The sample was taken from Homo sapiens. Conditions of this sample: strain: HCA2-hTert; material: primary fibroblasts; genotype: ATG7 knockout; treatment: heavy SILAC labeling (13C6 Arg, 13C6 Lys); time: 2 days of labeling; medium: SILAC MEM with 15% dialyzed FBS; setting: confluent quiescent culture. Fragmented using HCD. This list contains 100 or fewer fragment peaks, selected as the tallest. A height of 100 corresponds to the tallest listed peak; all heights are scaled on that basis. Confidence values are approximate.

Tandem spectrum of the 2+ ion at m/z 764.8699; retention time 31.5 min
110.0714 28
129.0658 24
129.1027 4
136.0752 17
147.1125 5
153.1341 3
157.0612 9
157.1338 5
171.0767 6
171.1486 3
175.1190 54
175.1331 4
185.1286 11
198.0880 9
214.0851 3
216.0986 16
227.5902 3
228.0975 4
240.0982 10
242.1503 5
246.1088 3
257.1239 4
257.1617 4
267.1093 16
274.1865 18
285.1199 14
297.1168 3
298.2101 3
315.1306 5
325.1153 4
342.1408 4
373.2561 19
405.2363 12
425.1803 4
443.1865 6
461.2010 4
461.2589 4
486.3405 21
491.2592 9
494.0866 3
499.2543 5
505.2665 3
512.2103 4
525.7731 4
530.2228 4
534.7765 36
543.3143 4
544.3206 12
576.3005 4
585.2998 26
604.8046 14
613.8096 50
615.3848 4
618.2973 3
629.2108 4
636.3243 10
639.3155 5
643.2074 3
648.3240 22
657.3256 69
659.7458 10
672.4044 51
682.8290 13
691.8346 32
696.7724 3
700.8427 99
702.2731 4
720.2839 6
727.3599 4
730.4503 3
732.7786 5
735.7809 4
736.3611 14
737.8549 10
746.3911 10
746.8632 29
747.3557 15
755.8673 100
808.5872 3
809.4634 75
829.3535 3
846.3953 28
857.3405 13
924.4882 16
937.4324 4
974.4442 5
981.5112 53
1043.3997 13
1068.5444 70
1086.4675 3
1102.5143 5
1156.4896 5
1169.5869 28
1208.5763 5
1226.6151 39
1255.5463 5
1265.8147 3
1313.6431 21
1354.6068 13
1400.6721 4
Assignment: GASSGTSGDHGELVVR (firm, 99%)
Elemental formula: C61H101N21O25; Monoisotopic mass: 1527.7277 Da; Matched intensity: 75%; Cleavages seen: 15 of 15; Organism: Homo sapiens; Residues the ladder does not order: none
Explained peaks: 175.12 [y1+]; 274.19 [y2+]; 373.26 [y3+]; 486.34 [y4+]; 615.38 [y5+]; 672.40 [y6+]; 809.46 [y7+]; 924.49 [y8+]; 981.51 [y9+]; 491.26 [y9++]; 1068.54 [y10+]; 534.78 [y10++]; 1169.59 [y11+]; 585.30 [y11++]; 1226.62 [y12+]; 613.81 [y12++]; 1313.64 [y13+]; 657.33 [y13++]; 1400.67 [y14+]; 700.84 [y14++]; 736.36 [y15++]; 129.07 [b2+]; 216.10 [b3+]; 461.20 [b6+]; 720.28 [b9+]; 857.34 [b10+]; 1043.40 [b12+]; 1156.49 [b13+]; 1255.55 [b14+]; 257.16 [y2-NH3+]; 525.77 [y10-H2O++]; 576.30 [y11-H2O++]; 604.80 [y12-H2O++]; 648.32 [y13-H2O++]; 691.83 [y14-H2O++]; 727.36 [y15-H2O++]; 198.09 [b3-H2O+]; 285.12 [b4-H2O+]; 342.14 [b5-H2O+]; 443.19 [b6-H2O+]; 530.22 [b7-H2O+]; 702.27 [b9-H2O+]; 755.87 [precursor-H2O++]; 228.10 [ASS-H2O internal]; 246.11 [ASS internal]; 110.07 [imm H]